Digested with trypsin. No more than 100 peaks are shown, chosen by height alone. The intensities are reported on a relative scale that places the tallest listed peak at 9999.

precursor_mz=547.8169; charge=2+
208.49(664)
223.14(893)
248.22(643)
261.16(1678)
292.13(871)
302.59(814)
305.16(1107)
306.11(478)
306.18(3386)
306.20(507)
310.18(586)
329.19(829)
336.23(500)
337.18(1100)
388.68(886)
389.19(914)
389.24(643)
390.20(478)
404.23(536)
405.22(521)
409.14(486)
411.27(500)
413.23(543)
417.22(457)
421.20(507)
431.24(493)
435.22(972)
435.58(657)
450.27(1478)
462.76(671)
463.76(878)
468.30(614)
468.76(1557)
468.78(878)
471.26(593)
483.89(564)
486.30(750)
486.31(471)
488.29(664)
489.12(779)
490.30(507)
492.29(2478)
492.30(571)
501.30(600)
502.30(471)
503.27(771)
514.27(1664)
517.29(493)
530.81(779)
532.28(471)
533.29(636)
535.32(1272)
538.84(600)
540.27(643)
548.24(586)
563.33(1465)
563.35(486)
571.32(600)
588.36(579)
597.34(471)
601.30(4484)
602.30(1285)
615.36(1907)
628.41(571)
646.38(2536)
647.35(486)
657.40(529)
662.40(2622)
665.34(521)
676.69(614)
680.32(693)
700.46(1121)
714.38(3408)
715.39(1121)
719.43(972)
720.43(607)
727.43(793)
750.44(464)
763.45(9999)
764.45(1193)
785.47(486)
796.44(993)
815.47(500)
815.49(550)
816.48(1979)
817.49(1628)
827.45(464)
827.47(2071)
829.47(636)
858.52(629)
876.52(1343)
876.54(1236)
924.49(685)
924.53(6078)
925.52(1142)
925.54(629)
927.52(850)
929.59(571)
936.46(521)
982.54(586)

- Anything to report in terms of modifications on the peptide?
  Yes. What should be reported: carbamidomethylation on the N-terminus.

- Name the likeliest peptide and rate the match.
  1. (cam)-LPLISGFYK	90%

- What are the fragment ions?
  310.18 = y2, 462.76 = y8(2+), 514.27 = y4, 563.35 = b5-H2O, 601.30 = y5, 602.30 = y5 iso1, 714.38 = y6, 715.39 = y6 iso1, 785.47 = b7, 827.47 = y7, 924.53 = y8

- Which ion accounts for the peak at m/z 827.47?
  That peak, m/z 827.47, is y7: the last 7 residues (LISGFYK), charge 1+.

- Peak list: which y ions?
  y2, y4, y5, y6, y7 and y8.

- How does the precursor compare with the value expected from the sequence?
  Error in ppm: +1.9 (calculated m/z 547.8159).